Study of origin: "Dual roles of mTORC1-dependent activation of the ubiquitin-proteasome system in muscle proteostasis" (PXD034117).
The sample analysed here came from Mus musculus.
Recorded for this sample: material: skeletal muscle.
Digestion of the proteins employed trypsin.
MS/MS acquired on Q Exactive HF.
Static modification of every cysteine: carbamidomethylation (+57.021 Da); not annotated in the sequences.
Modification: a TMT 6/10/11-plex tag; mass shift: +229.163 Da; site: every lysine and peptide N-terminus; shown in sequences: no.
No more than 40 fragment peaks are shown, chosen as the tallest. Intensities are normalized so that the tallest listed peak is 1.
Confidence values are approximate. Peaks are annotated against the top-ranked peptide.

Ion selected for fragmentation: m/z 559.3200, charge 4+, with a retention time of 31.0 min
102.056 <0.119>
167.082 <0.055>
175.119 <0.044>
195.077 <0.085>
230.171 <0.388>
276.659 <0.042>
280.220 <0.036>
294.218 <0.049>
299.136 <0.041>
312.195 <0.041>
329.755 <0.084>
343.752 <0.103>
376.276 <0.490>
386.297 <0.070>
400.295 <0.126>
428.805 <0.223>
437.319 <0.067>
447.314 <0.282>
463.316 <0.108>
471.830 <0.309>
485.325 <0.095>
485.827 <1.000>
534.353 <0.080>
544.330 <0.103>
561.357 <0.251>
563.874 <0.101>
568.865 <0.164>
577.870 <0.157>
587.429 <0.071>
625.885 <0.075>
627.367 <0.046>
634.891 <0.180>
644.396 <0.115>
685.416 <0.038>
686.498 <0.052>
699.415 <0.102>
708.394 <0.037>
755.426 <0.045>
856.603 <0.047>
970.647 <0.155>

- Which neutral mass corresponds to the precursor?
  2233.251 Da, i.e. (m/z − 1.00728) × 4.

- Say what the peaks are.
  376.28 [y(1) +K] | 447.31 [y(2) +A] | 561.36 [y(3) +N] | 708.39 [y(4) +M(ox)] | 587.43 [b(1) +K] | 294.22 [b(1)++] | 686.50 [b(2) +V] | 343.75 [b(2)++] | 400.30 [b(3)++ +L] | 856.60 [b(4) +G] | 428.81 [b(4)++] | 970.65 [b(5) +N] | 485.83 [b(5)++] | 534.35 [b(6)++ +P] | 577.87 [b(7)++ +S] | 634.89 [b(8)++ +N] | 699.42 [b(9)++ +E] | 544.33 [y(3)-NH3] | 644.40 [y(4)-CH4SO] | 568.87 [b(7)-H2O++] | 625.89 [b(8)-H2O++] | 755.43 [b(10)-NH3++] | 299.14 [NPS internal] | 102.06 [immonium E] | 230.17 [cleaved tag]

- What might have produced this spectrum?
  #1 KVLGNPSNEEM(ox)NAK 99%

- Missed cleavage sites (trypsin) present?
  The peptide has 1, after K1.